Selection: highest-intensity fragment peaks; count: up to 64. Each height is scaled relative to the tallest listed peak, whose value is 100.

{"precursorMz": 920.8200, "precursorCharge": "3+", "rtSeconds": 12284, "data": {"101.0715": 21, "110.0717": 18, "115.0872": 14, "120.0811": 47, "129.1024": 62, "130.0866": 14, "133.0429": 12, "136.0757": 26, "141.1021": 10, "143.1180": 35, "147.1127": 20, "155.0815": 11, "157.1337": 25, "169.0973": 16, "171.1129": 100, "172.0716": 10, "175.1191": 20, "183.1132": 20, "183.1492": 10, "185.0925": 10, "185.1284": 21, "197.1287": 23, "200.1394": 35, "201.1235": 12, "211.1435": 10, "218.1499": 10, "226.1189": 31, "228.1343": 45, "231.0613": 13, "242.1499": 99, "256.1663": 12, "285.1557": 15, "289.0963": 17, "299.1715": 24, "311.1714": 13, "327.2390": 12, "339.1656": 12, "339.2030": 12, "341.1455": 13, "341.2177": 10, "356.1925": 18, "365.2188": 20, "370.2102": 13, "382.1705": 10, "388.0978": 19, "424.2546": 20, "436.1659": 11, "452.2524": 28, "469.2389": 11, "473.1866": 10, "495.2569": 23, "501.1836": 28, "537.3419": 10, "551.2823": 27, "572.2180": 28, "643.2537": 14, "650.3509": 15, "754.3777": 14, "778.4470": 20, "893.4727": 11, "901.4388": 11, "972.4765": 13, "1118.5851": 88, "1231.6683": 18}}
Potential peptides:
* VAALNIQVGN[+0.9840]LC[+57.0215]QFLPQDKVGEFAK - 30%
* VAALN[+0.9840]IQVGNLC[+57.0215]QFLPQDKVGEFAK - 20%
* VAALNIQ[+0.9840]VGNLC[+57.0215]QFLPQDKVGEFAK - 20%
* VAALNIQVGNLC[+57.0215]Q[+0.9840]FLPQDKVGEFAK - 10%
These differ only in where the modification sits.
Observed mass: 2759.438 Da
Interpreted peaks, assuming the first: imm. Q = 101.0715 | imm. F = 120.0811 | y1-H2O = 129.1024 | y1-NH3 = 130.0866 | imm. C(cam) = 133.0429 | a2 = 143.1180 | y1 = 147.1127 | int AL-CO = 157.1337 | b2 = 171.1129 | y3^2 = 183.1132 | int LP-CO = 183.1492 | int AL = 185.1284 | y2-H2O = 200.1394 | y2-NH3 = 201.1235 | int LP = 211.1435 | y2 = 218.1499 | int PQ = 226.1189 | int LN = 228.1343 | b3 = 242.1499 | int AAL = 256.1663 | int QVG = 285.1557 | int C[+57.0215]Q = 289.0963 | int ALN = 299.1715 | int LPQ = 339.2030 | int PQD = 341.1455 | int LNI = 341.2177 | int NIQ = 356.1925 | y3 = 365.2188 | int AALN = 370.2102 | int C[+57.0215]QF = 436.1659 | b5-NH3 = 452.2524 | int PQDK = 469.2389 | y5 = 551.2823 | y6 = 650.3509 | y7 = 778.4470 | y8 = 893.4727 | y10 = 1118.5851 | y11 = 1231.6683

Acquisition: Sample organism: Homo sapiens. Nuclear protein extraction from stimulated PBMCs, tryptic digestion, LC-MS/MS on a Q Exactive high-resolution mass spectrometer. Experimental condition: material: peripheral blood mononuclear cells; treatment: inflammatory stimulation; extract: nuclear proteins; method: Q Exactive LC-MS/MS. Digestion of the proteins employed trypsin. Note that fragmentation was by HCD.